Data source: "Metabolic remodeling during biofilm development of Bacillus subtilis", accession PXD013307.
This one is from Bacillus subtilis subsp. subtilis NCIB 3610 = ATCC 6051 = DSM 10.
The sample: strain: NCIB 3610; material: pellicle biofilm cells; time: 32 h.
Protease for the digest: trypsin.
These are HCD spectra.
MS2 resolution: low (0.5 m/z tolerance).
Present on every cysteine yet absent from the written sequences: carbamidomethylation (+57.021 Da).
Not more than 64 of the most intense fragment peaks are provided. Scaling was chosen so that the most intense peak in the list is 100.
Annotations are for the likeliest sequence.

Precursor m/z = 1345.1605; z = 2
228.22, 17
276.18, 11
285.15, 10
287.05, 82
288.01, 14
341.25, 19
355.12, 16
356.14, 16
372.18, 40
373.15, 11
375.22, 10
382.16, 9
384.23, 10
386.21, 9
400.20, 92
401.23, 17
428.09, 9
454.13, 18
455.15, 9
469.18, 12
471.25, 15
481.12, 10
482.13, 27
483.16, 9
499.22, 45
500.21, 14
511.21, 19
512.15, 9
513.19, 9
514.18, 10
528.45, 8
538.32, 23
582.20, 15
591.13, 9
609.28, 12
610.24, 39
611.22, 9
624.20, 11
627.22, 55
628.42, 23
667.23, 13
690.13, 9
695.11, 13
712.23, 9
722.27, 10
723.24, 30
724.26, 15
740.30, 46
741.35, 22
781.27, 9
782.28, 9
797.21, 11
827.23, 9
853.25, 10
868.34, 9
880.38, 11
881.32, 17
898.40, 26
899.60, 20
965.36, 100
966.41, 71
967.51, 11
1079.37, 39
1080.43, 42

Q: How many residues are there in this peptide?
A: Peptide length = 24 residues.

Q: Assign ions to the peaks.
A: 276.18: y2; 287.05: b3; 372.18: a4; 375.22: y3; 382.16: b4-H2O; 400.20: b4; 401.23: b4 M+1; 471.25: a5; 481.12: b5-H2O; 482.13: b5-NH3; 483.16: b5-NH3 M+1; 499.22: b5; 500.21: b5 M+1; 538.32: y4; 609.28: b6-H2O; 610.24: b6-NH3; 611.22: b6-NH3 M+1; 627.22: b6; 628.42: b6 M+1; 667.23: y5; 722.27: b7-H2O; 723.24: b7-NH3; 724.26: b7-NH3 M+1; 740.30: b7; 741.35: b7 M+1; 781.27: y6; 797.21: b8; 868.34: y7; 880.38: b9-H2O; 881.32: b9-NH3; 898.40: b9; 965.36: y8; 966.41: y8 M+1; 1079.37: y9

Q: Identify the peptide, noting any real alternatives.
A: DGNIVQIGTPEEILMNPSNEYVEK
Assignment confidence: very strong

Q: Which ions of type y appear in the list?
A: y2, y3, y4, y5, y6, y7, y8 and y9.